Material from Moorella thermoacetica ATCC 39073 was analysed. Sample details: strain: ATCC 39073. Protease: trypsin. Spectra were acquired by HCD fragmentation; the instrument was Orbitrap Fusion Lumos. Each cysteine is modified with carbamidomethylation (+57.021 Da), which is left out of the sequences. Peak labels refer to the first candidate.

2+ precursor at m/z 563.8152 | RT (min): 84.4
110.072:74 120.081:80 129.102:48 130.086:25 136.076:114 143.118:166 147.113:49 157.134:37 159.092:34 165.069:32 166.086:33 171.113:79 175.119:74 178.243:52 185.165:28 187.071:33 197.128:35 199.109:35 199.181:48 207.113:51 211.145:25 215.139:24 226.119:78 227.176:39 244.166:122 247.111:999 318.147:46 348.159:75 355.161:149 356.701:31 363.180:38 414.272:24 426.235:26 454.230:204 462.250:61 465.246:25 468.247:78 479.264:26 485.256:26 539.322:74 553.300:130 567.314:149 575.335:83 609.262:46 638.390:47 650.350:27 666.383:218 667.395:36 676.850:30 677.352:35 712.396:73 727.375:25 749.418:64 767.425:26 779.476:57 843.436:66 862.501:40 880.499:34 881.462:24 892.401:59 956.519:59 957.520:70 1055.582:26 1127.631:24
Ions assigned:
ion	m/z
y2	247.11
y3	348.16
b2	211.15
b4	468.25
b5	567.31
b6	666.38
b7	779.48
b8-H2O	862.50
a5	539.32
a6	638.39
int(PQE)	355.16
int(PQEV)	454.23
int(PQEVV)	553.30
Leading candidate: LPQEVVITPM, 99%
Mods: none
Monoisotopic mass: 1125.6104 Da
Mass error: +4.8 ppm
Share of listed intensity explained: 47%
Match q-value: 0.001
Measured neutral mass: 1125.616 Da
Cleavage: one end was not made by the enzyme
Residues whose order the peaks leave open: L1-P2, Q3-E4, P9-M10